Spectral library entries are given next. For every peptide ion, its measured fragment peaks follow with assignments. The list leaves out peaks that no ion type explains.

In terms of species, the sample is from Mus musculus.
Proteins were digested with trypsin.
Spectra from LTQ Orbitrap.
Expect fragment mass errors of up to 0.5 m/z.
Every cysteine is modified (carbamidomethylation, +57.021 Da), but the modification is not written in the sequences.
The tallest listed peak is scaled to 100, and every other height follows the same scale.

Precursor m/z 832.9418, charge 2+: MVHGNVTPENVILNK
1027.4 (100) = y9
1028.6 (60) = y9 iso1
926.5 (50) = y8
1297.6 (39) = y12
718.0 (39) = y13²⁺
638.3 (38) = b6
368.2 (27) = b3
739.6 (23) = b7
261.3 (18) = y2
374.2 (17) = y3
1291.5 (17) = b12
539.1 (17) = b5
639.4 (17) = b6 iso1
1126.8 (14) = y10
1298.6 (11) = y12 iso1
Probability correct: 99%

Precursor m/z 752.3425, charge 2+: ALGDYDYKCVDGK
984.5 (100) = y8
869.7 (91) = y7
1319.6 (89) = y11
706.2 (88) = y6
578.3 (81) = y5
660.4 (80) = y11²⁺
1300.7 (74) = b11
1320.6 (73) = y11 iso1
1301.7 (72) = b11 iso1
985.6 (56) = y8 iso1
717.2 (56) = y12²⁺
319.2 (54) = y3
635.4 (47) = b6
707.2 (40) = y6 iso1
798.3 (34) = b7
302.2 (26) = y3-NH3
1086.7 (25) = b9
520.3 (23) = b5
1147.5 (22) = y9
579.3 (21) = y5 iso1
1357.6 (21) = b12
Probability correct: 99%